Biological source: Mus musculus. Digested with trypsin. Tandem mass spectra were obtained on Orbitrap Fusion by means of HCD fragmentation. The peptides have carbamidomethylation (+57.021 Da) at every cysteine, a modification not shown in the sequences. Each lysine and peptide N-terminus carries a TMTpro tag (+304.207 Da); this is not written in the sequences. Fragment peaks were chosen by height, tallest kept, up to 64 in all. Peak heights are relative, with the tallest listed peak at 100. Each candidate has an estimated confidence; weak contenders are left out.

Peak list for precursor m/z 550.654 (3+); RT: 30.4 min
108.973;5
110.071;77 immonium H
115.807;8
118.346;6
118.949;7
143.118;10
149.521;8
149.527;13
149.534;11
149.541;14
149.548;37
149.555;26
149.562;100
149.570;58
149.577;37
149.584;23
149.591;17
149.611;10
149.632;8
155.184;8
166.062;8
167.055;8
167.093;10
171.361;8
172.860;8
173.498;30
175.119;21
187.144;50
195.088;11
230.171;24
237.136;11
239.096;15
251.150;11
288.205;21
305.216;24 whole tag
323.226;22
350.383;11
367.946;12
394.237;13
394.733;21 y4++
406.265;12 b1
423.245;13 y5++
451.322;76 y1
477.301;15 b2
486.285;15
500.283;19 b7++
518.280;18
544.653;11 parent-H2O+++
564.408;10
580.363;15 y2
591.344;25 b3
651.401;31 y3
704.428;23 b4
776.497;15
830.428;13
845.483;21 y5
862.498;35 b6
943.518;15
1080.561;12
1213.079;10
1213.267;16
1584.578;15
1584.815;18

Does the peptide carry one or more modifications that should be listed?
No, none.

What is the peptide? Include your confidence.
TANLTGHAEK
Estimated confidence: 0.99

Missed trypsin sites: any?
No missed sites.

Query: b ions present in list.
b1, b2, b3, b4, b6 and b7.